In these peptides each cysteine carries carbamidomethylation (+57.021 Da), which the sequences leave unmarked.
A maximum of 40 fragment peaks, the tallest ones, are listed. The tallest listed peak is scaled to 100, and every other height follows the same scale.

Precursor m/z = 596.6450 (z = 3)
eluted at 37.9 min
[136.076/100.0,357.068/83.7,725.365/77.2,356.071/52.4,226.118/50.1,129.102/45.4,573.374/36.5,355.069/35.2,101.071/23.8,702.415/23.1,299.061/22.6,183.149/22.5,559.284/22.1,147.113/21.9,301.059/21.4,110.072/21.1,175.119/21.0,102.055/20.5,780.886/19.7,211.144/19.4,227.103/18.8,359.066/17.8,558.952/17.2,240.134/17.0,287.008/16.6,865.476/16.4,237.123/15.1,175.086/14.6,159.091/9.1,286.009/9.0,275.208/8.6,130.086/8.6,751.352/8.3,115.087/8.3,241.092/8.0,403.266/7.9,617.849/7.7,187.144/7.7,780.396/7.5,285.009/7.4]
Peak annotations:
m/z 147.113: y1
m/z 275.208: y2
m/z 403.266: y3
m/z 573.374: y5
m/z 702.415: y6
m/z 865.476: y7
m/z 725.365: y13(2+)
m/z 558.952: y15(3+)
m/z 211.144: b2
m/z 129.102: y1-H2O
m/z 130.086: y1-NH3
m/z 780.396: y14-H2O(2+)
m/z 780.886: y14-NH3(2+)
m/z 183.149: a2
m/z 101.071: Imm-Q
m/z 102.055: Imm-E
m/z 136.076: Imm-Y
m/z 559.284: y15(3+) 13C
Sequences that fit:
1) LPQPEEGATYEGIQKK	0.85
2) IPQPEEGATYEGIQKK	0.10
Leucine and isoleucine cannot be told apart here.
Elemental formula: C79H126N20O27 | Monoisotopic mass: 1786.9101 Da | Precursor mass error: +1.7 ppm | Intensity explained: 51%

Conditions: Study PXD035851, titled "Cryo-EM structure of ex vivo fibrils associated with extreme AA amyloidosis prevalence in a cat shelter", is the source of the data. Sample species: Felis catus. AA amyloid fibrils were extracted post-mortem from the kidney of a domestic short hair cat that died of renal failure in a shelter with high AA amyloidosis prevalence. The fibril extract was analysed by cryo-EM for structure and by LC-MS/MS to identify the fibril protein (serum amyloid A). There is a single proteomics run and no comparison groups. Kidney amyloid fibrils extracted by collagenase digestion, Tris-EDTA homogenisation and water extraction; urea/DTT solubilised, alkylated, trypsin digested, C18 cleanup; nanoLC C18 70 min gradient, Q Exactive positive mode, top-10 HCD DDA. Sample details: strain: domestic short hair; material: kidney; health: AA amyloidosis with renal failure; setting: animal shelter. The protease used was trypsin. Instrument = Q Exactive; fragmentation = HCD.